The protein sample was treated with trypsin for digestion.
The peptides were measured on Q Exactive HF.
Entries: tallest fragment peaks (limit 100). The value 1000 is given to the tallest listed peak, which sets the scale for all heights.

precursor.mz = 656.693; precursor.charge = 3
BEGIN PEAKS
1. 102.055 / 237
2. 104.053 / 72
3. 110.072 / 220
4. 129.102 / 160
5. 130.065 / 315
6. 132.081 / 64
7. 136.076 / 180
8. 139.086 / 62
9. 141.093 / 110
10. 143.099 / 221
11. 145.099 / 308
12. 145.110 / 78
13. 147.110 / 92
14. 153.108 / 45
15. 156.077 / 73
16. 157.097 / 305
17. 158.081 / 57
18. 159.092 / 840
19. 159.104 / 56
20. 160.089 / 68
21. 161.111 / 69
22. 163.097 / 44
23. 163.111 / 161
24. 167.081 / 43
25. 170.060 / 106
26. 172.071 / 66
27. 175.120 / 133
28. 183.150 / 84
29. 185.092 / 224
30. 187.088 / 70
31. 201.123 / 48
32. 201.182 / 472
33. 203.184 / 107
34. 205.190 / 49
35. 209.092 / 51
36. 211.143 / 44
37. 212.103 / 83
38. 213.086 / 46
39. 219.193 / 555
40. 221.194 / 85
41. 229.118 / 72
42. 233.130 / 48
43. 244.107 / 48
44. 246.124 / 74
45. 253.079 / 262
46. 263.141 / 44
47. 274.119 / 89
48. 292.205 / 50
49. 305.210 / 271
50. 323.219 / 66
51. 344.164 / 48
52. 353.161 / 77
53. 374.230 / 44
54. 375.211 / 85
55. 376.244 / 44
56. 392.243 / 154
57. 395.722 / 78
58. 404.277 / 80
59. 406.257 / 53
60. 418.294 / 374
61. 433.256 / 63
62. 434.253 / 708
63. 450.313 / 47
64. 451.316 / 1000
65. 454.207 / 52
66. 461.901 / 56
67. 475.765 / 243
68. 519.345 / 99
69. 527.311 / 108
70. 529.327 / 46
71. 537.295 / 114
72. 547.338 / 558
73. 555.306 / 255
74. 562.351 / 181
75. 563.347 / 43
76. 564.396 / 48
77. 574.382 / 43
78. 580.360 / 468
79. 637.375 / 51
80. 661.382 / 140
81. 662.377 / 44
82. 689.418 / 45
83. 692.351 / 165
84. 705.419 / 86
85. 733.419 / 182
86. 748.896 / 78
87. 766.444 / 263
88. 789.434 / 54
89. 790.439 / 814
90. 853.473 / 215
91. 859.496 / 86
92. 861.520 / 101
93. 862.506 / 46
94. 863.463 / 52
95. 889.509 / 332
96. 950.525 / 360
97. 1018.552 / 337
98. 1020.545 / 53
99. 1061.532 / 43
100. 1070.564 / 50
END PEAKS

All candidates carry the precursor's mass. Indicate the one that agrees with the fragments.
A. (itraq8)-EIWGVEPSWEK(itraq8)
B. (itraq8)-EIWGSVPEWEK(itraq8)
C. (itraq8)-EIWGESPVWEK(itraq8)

Option A. How many b and y ions does each candidate match? 12 for A, 7 for B and 8 for C.

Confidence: confident
Assignments: 451.316 (y1) | 580.360 (y2) | 766.444 (y3) | 853.473 (y4) | 950.525 (y5) | 475.765 (y5++) | 434.253 (b1) | 547.338 (b2) | 733.419 (b3) | 790.439 (b4) | 889.509 (b5) | 1018.552 (b6) | 562.351 (y2-H2O) | 375.211 (y3-NH3++) | 529.327 (b2-H2O) | 406.257 (a1) | 519.345 (a2) | 705.419 (a3) | 129.102 (GV-CO internal) | 157.097 (GV internal) | 167.081 (PS-H2O internal) | 185.092 (PS internal) | 201.123 (VE-CO internal) | 229.118 (VE internal) | 244.107 (WG internal) | 246.124 (SW-CO internal) | 274.119 (SW internal) | 102.055 (Imm-E) | 159.092 (Imm-W)